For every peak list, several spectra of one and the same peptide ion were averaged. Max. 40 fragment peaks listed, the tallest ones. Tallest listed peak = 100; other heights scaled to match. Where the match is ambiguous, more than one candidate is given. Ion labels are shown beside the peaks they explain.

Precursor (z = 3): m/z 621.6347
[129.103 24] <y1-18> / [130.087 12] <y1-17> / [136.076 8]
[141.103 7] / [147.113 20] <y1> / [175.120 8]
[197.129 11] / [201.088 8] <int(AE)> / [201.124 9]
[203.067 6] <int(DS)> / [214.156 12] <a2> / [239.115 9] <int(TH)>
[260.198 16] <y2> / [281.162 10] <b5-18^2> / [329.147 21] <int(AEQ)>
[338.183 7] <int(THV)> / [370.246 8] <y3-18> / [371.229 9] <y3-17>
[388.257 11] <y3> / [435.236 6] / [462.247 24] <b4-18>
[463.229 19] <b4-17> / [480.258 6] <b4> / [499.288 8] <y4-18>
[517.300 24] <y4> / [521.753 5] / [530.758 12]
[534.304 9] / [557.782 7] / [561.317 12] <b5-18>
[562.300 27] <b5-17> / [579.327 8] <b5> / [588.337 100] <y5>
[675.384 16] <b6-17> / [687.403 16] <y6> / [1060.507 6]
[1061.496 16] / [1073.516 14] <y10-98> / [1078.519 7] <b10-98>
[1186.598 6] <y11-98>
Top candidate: QLTHVLS[+79.9663]DDSVAEQLK (uncertain, 55%); or QLTHVLSDDS[+79.9663]VAEQLK (uncertain, 40%)
These differ only in where the modification sits.
From protein: Multiphosphoryl transfer protein (fruB, P69811) | Taxon: Escherichia coli

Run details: The origin of the sample is Escherichia coli. The data were collected using HCD fragmentation.